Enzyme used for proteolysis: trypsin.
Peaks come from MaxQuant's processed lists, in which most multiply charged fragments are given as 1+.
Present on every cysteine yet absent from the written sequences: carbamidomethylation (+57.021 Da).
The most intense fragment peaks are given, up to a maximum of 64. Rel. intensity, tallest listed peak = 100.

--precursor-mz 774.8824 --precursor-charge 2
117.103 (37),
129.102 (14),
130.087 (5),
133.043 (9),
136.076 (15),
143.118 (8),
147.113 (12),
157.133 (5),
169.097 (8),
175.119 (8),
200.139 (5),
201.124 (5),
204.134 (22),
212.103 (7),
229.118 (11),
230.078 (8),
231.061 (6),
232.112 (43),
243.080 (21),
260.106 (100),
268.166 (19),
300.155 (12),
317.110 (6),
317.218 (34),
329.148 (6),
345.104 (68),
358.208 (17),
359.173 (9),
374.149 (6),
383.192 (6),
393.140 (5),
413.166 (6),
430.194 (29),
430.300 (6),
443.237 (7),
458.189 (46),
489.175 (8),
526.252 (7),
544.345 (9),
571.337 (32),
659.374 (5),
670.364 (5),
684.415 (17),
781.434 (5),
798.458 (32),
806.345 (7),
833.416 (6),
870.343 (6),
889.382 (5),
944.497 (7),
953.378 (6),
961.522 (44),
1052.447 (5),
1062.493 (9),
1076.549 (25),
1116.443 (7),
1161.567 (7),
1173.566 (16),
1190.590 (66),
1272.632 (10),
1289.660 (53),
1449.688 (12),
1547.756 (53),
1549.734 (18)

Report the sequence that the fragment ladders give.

Precursor record: m/z 774.8824 | charge 2+ | neutral mass 1547.750 Da.

y ions read from the C-terminal end; the starting point is water plus a proton (19.018):
y1 147.113: +128.095 = K
y3 358.208: +211.095 = a gap (could be N + P, in either order)
y? 684.415: +326.207 = a stretch of undetermined residues
y? 798.458: +114.043 = N
y? 961.522: +163.064 = Y
y? 1076.549: +115.027 = D
y? 1190.590: +114.041 = N
y? 1289.660: +99.070 = V
y? 1449.688: +160.028 = C(+57.02)
Delta (MH+ - last y): 99.07 = V

Reading the b ions from the N-terminus, with a proton (1.007) as the start:
b2 260.106: +259.099 = a gap (could be C(+57.02) + V, or M + Q, in either order)
b3 359.173: +99.067 = V

The steps fix VCVNDYN[gap 326.207][gap 211.095]K, where a mass stands for residues that they leave open.

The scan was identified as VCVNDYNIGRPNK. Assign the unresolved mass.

Gap 326.207 -> IGR (326.207)
Gap 211.095 -> PN (211.096)
Peptide mass: 1547.751 Da (calculated).

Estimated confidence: confident
Fragment matches:
147.113	y_1
358.208	y_3
684.415	y_6
798.458	y_7
961.522	y_8
1076.549	y_9
1190.590	y_10
1289.660	y_11
1449.688	y_12
260.106	b_2
359.173	b_3
129.102	y_1-18
130.087	y_1-17
781.434	y_7-17
944.497	y_8-17
1272.632	y_11-17
232.112	a_2
212.103	int(PN)
230.078	int(ND)
329.148	int(VND)
374.149	int(CVN)
393.140	int(NDY)
489.175	int(CVND)
133.043	imm(C(cam))
136.076	imm(Y)